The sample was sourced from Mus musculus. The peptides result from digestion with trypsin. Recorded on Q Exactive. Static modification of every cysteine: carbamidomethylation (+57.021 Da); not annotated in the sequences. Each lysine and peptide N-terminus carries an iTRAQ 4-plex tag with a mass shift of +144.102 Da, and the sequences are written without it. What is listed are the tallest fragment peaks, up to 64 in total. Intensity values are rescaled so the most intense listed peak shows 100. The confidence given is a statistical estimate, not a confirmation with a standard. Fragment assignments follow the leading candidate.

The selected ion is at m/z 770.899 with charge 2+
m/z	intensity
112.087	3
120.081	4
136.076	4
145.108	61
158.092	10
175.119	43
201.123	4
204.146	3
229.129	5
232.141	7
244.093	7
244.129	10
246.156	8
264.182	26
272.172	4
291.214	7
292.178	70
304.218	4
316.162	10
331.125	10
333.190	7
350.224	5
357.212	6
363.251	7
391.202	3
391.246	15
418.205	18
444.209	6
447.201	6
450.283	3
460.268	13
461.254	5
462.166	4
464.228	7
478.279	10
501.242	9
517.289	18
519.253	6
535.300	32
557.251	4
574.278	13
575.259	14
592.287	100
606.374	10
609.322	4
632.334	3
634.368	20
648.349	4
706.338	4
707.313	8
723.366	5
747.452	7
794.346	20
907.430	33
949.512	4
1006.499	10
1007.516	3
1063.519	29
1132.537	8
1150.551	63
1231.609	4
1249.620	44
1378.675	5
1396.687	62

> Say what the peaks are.
  112.087 immonium R-NH3
  120.081 immonium F
  145.108 tag ion
  158.092 y1-NH3
  175.119 y1
  201.123 int. LS
  229.129 y2-NH3
  244.093 int. DQ
  244.129 int. VSG
  246.156 y2
  264.182 a1
  292.178 b1
  316.162 y3-NH3
  331.125 int. SDQ
  333.190 y3
  357.212 int. SGVL
  363.251 a2
  391.246 b2
  444.209 int. LSDQ
  447.201 y4-NH3
  450.283 a3
  460.268 b3-H2O
  462.166 int. SDQM
  464.228 y4
  478.279 b3
  517.289 b4-H2O
  535.300 b4
  574.278 y5-H2O
  575.259 y5-NH3
  592.287 y5
  606.374 a5
  634.368 b5
  707.313 y6
  747.452 b6
  794.346 y7
  907.430 y8
  949.512 b8
  1006.499 y9
  1063.519 y10
  1132.537 y11-H2O
  1150.551 y11
  1231.609 y12-H2O
  1249.620 y12

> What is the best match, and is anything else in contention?
FVSGVLSDQMSAR
Posterior probability: 99%
Other contenders: none found

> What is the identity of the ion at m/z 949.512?
m/z 949.512 corresponds to b8, i.e. the first 8 residues (FVSGVLSD), charge 1+.

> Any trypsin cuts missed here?
There are none.

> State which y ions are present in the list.
y1, y2, y3, y4, y5, y6, y7, y8, y9, y10, y11 and y12.

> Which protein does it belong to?
Solute carrier family 37 (glucose-6-phosphate transporter), member 4 (Slc37a4, A0A1L1SUI3), residues 65 to 77.